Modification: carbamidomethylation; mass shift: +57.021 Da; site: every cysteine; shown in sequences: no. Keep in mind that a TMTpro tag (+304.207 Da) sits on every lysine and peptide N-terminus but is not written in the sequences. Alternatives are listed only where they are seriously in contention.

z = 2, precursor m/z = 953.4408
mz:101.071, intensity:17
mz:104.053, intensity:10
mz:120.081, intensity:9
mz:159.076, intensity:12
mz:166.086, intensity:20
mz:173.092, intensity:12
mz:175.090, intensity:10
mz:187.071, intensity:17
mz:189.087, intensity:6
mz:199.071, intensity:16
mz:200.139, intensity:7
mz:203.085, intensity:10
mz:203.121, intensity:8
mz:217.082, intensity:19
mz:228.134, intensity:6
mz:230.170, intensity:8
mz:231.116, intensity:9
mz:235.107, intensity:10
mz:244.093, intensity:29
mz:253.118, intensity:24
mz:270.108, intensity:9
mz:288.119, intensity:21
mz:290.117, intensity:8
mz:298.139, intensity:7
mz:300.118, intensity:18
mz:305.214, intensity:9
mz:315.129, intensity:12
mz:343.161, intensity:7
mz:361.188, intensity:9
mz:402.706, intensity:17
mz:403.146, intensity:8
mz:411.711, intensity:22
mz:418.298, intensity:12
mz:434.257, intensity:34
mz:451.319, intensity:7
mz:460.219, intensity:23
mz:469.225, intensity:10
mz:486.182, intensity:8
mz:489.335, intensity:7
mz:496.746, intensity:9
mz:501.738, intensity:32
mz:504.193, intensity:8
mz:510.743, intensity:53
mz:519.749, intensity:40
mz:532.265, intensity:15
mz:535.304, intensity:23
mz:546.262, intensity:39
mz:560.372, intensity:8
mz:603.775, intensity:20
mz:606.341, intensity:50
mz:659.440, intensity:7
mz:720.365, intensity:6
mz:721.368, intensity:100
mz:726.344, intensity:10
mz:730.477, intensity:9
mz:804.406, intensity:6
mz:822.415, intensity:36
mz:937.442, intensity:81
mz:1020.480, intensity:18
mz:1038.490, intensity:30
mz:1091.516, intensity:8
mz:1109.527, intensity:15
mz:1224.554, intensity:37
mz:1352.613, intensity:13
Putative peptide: ETADTDTADQVMASF
Certainty: very strong, 99%
Alternative assignments: n/a
Mods: only the fixed ones | Monoisotopic mass: 1904.8634 Da | Precursor mass error: +1.9 ppm | Cleavages seen: 12 of 14 | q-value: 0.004 | Measured neutral mass: 1904.867 Da | Specificity: one end was not made by the enzyme
Assigned peaks: 721.368 b4; 937.442 b6; 606.341 b3; 1224.554 b9; 822.415 b5; 434.257 b1; 1038.490 b7; 244.093 int. DQ; 253.118 y2; 535.304 b2; 288.119 int. TAD; 166.086 y1; 217.082 int. DT; 1020.480 b7-H2O; 187.071 int. AD; 101.071 immonium Q; 199.071 int. DT-H2O; 1109.527 b8; 1352.613 b10; 173.092 int. TA; 159.076 int. AS; 315.129 int. ADQ; 235.107 y2-H2O; 104.053 immonium M; 203.085 int. MA; 175.090 int. MA-CO; 305.214 intact tag; 270.108 int. TAD-H2O; 120.081 immonium F; 231.116 int. VM; 290.117 int. MAS; 203.121 int. VM-CO; 403.146 int. ADTD; 1091.516 b8-H2O; 343.161 int. DQV; 200.139 int. QV-CO; 804.406 b5-H2O; 189.087 int. DT-CO; 228.134 int. QV

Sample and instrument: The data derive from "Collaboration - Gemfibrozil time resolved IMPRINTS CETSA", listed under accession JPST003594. The sample was sourced from Homo sapiens. The protease here was trypsin. Instrument: Q Exactive; fragmentation: HCD.